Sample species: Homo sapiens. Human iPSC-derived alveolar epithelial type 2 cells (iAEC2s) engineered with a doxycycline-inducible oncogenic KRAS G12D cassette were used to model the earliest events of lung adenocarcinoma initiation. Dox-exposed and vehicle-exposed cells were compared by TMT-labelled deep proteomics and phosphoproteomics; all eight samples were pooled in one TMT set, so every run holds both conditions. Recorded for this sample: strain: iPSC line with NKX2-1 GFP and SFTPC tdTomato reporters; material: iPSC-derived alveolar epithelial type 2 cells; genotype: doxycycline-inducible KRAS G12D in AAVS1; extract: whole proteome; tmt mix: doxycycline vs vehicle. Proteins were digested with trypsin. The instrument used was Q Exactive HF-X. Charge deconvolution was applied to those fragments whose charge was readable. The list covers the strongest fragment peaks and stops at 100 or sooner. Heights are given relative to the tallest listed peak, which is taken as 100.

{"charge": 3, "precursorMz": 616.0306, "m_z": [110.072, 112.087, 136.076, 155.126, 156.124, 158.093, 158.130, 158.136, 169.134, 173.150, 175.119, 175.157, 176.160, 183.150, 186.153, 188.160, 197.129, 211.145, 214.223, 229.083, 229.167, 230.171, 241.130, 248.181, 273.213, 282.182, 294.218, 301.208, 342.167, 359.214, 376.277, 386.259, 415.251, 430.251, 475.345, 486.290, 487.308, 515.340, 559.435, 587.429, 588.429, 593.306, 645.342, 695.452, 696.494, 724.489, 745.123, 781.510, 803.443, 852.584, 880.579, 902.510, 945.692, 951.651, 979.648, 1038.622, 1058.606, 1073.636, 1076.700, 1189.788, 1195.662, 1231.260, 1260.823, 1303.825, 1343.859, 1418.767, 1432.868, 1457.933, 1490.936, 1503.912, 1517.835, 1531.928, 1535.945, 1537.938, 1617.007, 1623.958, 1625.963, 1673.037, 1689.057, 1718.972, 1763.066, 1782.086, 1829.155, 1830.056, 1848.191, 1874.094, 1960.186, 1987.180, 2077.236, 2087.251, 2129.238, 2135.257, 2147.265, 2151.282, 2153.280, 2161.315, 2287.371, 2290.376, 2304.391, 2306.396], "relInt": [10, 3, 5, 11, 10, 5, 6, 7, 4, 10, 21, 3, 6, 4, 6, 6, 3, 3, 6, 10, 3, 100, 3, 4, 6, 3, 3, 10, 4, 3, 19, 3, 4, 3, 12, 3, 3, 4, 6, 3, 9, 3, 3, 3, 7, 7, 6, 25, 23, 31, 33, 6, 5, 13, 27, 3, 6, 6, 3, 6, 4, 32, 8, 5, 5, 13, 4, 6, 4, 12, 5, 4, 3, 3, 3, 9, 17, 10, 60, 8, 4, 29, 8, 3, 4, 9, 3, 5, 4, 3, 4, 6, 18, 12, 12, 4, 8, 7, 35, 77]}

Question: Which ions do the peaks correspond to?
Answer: y1 +R at 175.119, b1 +[TMT6plex]-K[TMT6plex] at 587.429, b1++ at 294.218, b2 +H at 724.489, b3 +G at 781.510, b4 +V at 880.579, b5 +V at 979.648, b6 +P at 1076.700, b7 +L at 1189.788, b8 +A at 1260.823, y1-NH3 at 158.093, y5-CH4SO at 593.306, y7-CH4SO at 803.443, y8-CH4SO at 902.510, y10-CH4SO at 1058.606, y11-CH4SO at 1195.662, b9-H2O at 1343.859, a1 at 559.435, a2 at 696.494, a4 at 852.584, a5 at 951.651, imm. H at 110.072, imm. R-NH3 at 112.087, imm. Y at 136.076, whole tag at 230.171

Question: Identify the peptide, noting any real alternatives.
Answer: [TMT6plex]-K[TMT6plex]HGVVPLATYM[Oxidation]R - very strong

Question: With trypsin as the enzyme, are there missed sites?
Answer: Yes; the enzyme missed 1, after K1.